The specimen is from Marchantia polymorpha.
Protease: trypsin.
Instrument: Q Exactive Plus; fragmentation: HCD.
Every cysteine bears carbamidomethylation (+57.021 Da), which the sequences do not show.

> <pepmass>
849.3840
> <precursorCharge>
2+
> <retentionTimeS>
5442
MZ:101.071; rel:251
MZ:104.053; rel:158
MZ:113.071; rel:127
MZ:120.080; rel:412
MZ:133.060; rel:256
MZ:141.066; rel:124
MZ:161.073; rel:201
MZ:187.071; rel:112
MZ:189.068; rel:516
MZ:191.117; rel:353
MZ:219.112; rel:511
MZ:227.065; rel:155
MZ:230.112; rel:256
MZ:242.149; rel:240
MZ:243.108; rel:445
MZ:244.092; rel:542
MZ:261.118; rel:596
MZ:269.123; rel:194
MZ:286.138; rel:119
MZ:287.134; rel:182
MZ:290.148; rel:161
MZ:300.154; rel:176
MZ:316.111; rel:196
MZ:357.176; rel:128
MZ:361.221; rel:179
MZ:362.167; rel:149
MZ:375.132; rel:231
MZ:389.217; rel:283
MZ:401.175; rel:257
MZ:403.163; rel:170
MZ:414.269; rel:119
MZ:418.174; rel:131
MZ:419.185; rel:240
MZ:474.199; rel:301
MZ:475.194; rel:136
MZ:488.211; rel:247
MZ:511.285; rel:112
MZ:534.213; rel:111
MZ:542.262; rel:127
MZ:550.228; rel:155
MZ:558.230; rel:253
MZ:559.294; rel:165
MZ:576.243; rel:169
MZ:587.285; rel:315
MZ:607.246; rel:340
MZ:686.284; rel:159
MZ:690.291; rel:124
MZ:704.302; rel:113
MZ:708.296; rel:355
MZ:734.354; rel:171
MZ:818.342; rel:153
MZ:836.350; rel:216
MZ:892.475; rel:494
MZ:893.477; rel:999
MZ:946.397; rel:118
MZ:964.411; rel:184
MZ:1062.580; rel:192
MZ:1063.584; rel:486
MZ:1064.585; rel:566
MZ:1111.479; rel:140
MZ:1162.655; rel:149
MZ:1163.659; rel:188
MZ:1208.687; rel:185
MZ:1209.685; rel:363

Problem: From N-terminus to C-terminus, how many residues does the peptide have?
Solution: The peptide is 17 residues long.

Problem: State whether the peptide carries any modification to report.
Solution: No modification to report.

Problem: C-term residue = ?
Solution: N, that is, asparagine.

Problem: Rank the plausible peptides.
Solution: GMVDALFQGATGMGTQN
Confidence: very high

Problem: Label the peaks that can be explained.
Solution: 101.071 imm Q | 104.053 imm M | 120.080 imm F | 133.060 y1 | 161.073 a2 | 189.068 b2 | 230.112 internal GAT | 243.108 y2-18 | 244.092 y2-17 | 261.118 y2 | 269.123 internal GTQ-18 | 286.138 internal VDA | 287.134 internal GTQ | 300.154 internal DAL | 362.167 y3 | 389.217 internal LFQ | 401.175 y4-18 | 403.163 b4 | 418.174 internal MGTQ | 419.185 y4 | 474.199 b5 | 550.228 y5 | 587.285 b6 | 607.246 y6 | 690.291 y7-18 | 708.296 y7 | 734.354 b7 | 818.342 y9-18 | 836.350 y9 | 946.397 y10-18 | 964.411 y10 | 1111.479 y11

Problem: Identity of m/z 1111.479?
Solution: The signal at m/z 1111.479 corresponds to y11, namely the last 11 residues (FQGATGMGTQN), charge 1+.

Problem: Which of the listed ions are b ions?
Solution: b2, b4, b5, b6 and b7.

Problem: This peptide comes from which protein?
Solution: Ribulose bisphosphate carboxylase/oxygenase activase, chloroplastic (AXG93_3242s1460, A0A176WIP6), residues 90 to 106 (shared; other genes: 1).